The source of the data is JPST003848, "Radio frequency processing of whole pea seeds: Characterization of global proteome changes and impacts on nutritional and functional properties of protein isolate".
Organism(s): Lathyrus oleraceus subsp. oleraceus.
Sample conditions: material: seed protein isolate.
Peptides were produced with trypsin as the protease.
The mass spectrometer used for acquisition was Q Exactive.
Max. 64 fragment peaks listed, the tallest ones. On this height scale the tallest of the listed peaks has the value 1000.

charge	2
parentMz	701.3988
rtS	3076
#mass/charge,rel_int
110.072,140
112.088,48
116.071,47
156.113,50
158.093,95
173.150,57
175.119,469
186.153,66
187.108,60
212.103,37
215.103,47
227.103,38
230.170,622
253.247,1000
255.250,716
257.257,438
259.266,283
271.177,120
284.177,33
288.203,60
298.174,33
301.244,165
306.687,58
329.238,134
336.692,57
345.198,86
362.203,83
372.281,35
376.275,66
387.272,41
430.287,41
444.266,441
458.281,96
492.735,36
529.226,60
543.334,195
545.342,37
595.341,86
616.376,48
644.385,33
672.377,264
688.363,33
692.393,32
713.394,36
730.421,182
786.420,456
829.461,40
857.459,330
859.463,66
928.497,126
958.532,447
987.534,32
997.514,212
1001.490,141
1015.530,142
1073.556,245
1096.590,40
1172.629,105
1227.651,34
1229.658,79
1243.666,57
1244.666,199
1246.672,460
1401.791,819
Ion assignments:
- y1 +R, 175.119
- y2 +I, 288.203
- y3 +V, 387.272
- y5 +AS, 545.342
- y6 +A, 616.376
- y7 +N, 730.421
- y8 +E, 859.463
- y9 +V, 958.532
- y10 +D, 1073.556
- b1 +(tmt)-V, 329.238
- b2 +D, 444.266
- b3 +V, 543.334
- b4 +E, 672.377
- b5 +N, 786.420
- b6 +A, 857.459
- b7 +A, 928.497
- b8 +S, 1015.530
- y1-NH3, 158.093
- y2-NH3, 271.177
- y7-NH3, 713.394
- b8-H2O, 997.514
- b9-H2O, 1096.590
- a1, 301.244
- a4, 644.385
- a6, 829.461
- a8, 987.534
- p-H2O++, 692.393
- p, 1401.791
- int. SV, 187.108
- int. DV, 215.103
- R-NH3 immonium, 112.088
- intact tag, 230.170
Candidates, best first:
#1 (tmt)-VDVENAASVIR: 99%
PTMs: a TMT 6/10/11-plex tag on the N-terminus | Formula: C57[13C]4H105N16[15N]O20 | Monoisotopic mass: 1400.7826 Da | Precursor error: +0.3 ppm | From protein: glycine--tRNA ligase (KIW84_036266, A0A9D4Y4F8) | Residues: 683-693 | Protein's organism: Pisum sativum